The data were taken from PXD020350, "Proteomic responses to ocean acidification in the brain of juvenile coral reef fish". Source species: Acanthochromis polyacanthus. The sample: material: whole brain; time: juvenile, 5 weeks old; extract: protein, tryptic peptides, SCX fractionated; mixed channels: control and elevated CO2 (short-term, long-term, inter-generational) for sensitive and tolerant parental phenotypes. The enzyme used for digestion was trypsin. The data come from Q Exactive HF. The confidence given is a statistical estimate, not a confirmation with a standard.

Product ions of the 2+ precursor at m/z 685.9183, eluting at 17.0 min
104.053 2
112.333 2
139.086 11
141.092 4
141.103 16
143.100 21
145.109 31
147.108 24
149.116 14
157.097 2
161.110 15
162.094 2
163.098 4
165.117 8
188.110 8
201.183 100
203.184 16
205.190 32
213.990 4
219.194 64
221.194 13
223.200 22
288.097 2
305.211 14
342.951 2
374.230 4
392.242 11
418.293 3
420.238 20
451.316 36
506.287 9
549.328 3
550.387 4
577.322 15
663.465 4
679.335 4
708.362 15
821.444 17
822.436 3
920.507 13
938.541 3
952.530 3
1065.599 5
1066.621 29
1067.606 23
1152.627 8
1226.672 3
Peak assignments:
ion	m/z
y1 +K[+304.2054]	451.316
y2 +V	550.387
y3 +L	663.465
b1 +[+304.2054]-S	392.242
b2 +N	506.287
b3 +A	577.322
b4 +M	708.362
b5 +L	821.444
b6 +V	920.507
a3	549.328
imm. M	104.053
tag ion	305.211
Assignment: [+304.2054]-SNAMLVK[+304.2054] (0.99)
Elemental formula: C46[13C]14H107N15[15N]2O16S | Theoretical neutral mass: 1369.8213 Da | Precursor mass error: +0.6 ppm | Share of listed intensity explained: 21% | Cleavages seen: 6 of 6 | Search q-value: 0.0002